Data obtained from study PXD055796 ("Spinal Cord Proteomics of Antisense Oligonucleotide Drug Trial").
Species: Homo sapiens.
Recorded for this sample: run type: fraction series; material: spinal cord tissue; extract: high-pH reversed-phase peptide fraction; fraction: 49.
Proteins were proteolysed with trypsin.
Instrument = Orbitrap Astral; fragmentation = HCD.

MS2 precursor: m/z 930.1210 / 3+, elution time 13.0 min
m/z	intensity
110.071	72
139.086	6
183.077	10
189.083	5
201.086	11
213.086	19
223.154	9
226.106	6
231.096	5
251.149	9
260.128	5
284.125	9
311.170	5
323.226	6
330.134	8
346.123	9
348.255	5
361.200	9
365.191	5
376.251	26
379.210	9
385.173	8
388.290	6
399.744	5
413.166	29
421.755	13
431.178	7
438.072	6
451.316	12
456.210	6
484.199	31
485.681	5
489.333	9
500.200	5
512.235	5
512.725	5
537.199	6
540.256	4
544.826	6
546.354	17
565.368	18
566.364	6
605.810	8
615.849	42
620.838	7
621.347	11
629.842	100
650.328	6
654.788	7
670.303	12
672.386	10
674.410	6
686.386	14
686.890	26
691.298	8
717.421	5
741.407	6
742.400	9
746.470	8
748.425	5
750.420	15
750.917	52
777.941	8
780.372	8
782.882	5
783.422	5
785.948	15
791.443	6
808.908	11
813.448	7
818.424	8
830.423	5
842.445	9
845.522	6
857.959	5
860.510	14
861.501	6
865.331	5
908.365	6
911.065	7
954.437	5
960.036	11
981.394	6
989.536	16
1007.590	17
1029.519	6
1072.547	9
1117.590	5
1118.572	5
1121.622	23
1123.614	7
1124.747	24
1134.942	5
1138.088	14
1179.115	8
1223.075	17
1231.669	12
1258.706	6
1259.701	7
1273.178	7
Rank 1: (ac)-SAETASGPTEDQVEILEYNFNK(tmtpro), 0.90
Modified residues: acetylation on the N-terminus and a TMTpro tag on K22; Calculated monoisotopic mass: 2787.3411 Da; Share of listed intensity explained: 15%; Cleavages seen: 8 of 21; Protein: Homeodomain-only protein (HOPX, Q9BPY8); Neutral mass: 2787.341 Da; Residues the ladder does not order: S1-A2, A5-I15, Y18-F20
Fragment matches: b5-H2O = 484.199, b4-H2O = 413.166, y2 = 565.368, y5 = 989.536, y1 = 451.316, y7 = 1231.669, b2 = 201.086, b2-H2O = 183.077, y11-NH3++ = 842.445, b3 = 330.134, y10-H2O++ = 777.941, b4 = 431.178, y6 = 1118.572